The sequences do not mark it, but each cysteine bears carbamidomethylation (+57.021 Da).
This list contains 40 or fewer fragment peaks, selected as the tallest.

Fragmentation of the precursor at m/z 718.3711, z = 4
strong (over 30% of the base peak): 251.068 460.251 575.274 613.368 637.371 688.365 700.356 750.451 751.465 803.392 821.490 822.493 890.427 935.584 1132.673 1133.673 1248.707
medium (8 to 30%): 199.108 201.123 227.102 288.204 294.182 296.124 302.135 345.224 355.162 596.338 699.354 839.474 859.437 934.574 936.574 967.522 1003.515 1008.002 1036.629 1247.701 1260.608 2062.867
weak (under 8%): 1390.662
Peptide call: KGISLNPEQWSQ[Deamidated]LKEQISDIDDAVR, 85% / KGISLNPEQWSQLKEQ[Deamidated]ISDIDDAVR, 10%
Mods: deamidation on Q12
Chemical formula: C124H200N34O44
Calculated mass: 2869.4458 Da
Matched intensity: 37%
Cleavages seen: 12 of 24
Protein: Activated RNA polymerase II transcriptional coactivator p15 (SUB1, P53999)
Position in protein: 101-125
Observed mass: 2869.455 Da
Order taken from the database: K1-N6, P7-E8, S11-K14, E15-Q16, A23-R25
Ions assigned, assuming the first: y8 = 890.427, b6 = 613.368, y5 = 575.274, y6 = 688.365, y7 = 803.392, y4 = 460.251, y3 = 345.224, b9 = 967.522, b6-NH3 = 596.338, b8 = 839.474, y11 = 1260.608, int(PEQ) = 355.162, y15++ = 859.437, y9 = 1003.515, y17-NH3++ = 1008.002

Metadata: Sample: Homo sapiens. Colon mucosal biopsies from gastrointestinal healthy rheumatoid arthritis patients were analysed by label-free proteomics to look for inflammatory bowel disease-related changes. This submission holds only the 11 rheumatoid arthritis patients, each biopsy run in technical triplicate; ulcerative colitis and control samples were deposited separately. Conditions of this sample: material: colon mucosa biopsy; clinical group: rheumatoid arthritis, gastrointestinal healthy; method: label-free LC-MS/MS, Q Exactive Plus, positive DDA. enzyme=trypsin. Fragmented using HCD.